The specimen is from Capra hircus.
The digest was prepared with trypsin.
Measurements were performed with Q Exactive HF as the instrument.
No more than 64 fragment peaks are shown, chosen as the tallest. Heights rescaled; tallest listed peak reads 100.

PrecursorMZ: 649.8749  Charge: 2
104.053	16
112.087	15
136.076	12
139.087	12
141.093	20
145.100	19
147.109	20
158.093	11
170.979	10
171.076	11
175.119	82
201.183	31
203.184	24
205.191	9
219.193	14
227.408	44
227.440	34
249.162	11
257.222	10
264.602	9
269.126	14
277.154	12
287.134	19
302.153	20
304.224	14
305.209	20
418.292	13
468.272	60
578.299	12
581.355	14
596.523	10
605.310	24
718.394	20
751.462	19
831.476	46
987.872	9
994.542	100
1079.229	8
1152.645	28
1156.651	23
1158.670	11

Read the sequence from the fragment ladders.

For the precursor at m/z 649.8749 in charge state 2+, the neutral mass is 1297.735 Da.

y series (read from the C-terminus; start 19.018, water plus a proton):
y1 175.119: +156.101 = R
y? 605.310: +430.191 = a gap, left open
y? 718.394: +113.084 = L/I
y? 831.476: +113.082 = L/I
Last y ion to whole peptide (MH+): 467.27 = Y with the terminal +304.21

b ions in order from the N-terminus, measured from a proton (1.007):
b1 468.272: +467.265 = Y with the terminal +304.21
b2 581.355: +113.083 = L/I
b4 751.462: +170.107 = maybe A + V, or G + L/I; order not shown

From b 751.462, y 605.310 and the neutral mass: 57.02 = G
From b 751.462, y 175.119 and the neutral mass: 373.17 = a gap, left open

Reading, N- to C-terminus: [iTRAQ8plex]-YLLG[373.17 Da]R (unresolved stretches are given as masses). Leu and Ile weigh the same, so both are written L.

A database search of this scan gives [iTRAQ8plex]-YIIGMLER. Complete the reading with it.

373.17 = MLE (calculated 373.167)
The peptide's calculated mass is 1297.737 Da.

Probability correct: 99%
Labelled peaks: 104.053 = immonium M | 112.087 = immonium R-NH3 | 136.076 = immonium Y | 158.093 = y1-NH3 | 175.119 = y1 | 287.134 = y2-NH3 | 302.153 = int. IGM | 468.272 = b1 | 581.355 = b2 | 605.310 = y5 | 718.394 = y6 | 751.462 = b4 | 831.476 = y7